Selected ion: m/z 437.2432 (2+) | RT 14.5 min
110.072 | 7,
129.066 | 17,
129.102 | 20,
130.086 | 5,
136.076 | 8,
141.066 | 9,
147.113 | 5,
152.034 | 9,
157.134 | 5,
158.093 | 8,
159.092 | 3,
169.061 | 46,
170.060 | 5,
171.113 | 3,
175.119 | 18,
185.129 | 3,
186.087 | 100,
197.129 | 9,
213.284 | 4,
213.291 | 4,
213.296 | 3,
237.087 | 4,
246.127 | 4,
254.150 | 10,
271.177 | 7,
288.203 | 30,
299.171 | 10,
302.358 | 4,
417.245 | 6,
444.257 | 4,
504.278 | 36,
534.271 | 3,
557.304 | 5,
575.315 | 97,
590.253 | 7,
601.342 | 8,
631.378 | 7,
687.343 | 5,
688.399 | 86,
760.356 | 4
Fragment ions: y1 (175.119), y2 (288.203), y3 (417.245), y4 (504.278), y5 (575.315), y6 (688.399), b2 (186.087), b3 (299.171), y5-H2O (557.304), b2-NH3 (169.061), a2 (158.093), a3 (271.177), int. IA-CO (157.134), int. IA (185.129)
Proposed peptide: GQIASEIR (confidence 99%)
Mods: none
Theoretical neutral mass: 872.4716 Da
Precursor mass error: +0.3 ppm
Protein's organism: Legionella pneumophila

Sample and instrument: The sample derives from Legionella pneumophila. The digest was prepared with trypsin. Fragmentation: HCD; instrument: Q Exactive.